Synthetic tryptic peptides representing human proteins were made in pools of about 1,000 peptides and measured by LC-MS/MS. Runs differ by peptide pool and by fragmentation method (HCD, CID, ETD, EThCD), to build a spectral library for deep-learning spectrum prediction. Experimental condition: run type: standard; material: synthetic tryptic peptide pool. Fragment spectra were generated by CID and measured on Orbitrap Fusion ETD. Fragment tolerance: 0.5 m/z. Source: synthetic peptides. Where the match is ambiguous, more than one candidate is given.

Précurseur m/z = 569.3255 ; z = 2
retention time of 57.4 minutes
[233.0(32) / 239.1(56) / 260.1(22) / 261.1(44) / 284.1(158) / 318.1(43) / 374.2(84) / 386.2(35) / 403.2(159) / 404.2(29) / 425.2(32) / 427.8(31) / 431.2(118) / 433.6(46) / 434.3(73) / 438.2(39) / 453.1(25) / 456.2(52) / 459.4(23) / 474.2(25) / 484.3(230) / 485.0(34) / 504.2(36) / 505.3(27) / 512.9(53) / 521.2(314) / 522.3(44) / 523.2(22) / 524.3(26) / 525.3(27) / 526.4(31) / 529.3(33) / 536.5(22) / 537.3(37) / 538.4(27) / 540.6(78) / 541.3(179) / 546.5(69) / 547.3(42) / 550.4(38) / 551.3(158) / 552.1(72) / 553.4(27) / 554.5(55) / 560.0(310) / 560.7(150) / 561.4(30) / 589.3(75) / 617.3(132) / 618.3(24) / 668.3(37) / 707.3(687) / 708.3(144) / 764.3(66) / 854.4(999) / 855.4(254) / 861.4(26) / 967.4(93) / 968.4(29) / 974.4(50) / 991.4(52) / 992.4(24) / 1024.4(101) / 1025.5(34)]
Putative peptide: LGIFWFNIK
ID confidence: secure, 99%
Mods: none
Molecular formula: C59H84N12O11
Calculated monoisotopic mass: 1136.6383 Da
Bonds covered: 8 of 8
Stretches of unproven order: none
Annotation:
mz,ion
260.1,y2 +IK
374.2,y3 +N
521.2,y4 +F
261.1,y4^2
707.3,y5 +W
854.4,y6 +F
967.4,y7 +I
484.3,y7^2
1024.4,y8 +G
284.1,b3 +LGI
431.2,b4 +F
617.3,b5 +W
764.3,b6 +F
991.4,b8 +NI
504.2,y4-NH3
861.4,b7-NH3
974.4,b8-NH3
403.2,a4
589.3,a5
560.0,parent-H2O^2
522.3,y4 M+1
618.3,b5 M+1
708.3,y5 M+1
855.4,y6 M+1
968.4,y7 M+1
992.4,b8 M+1
1025.5,y8 M+1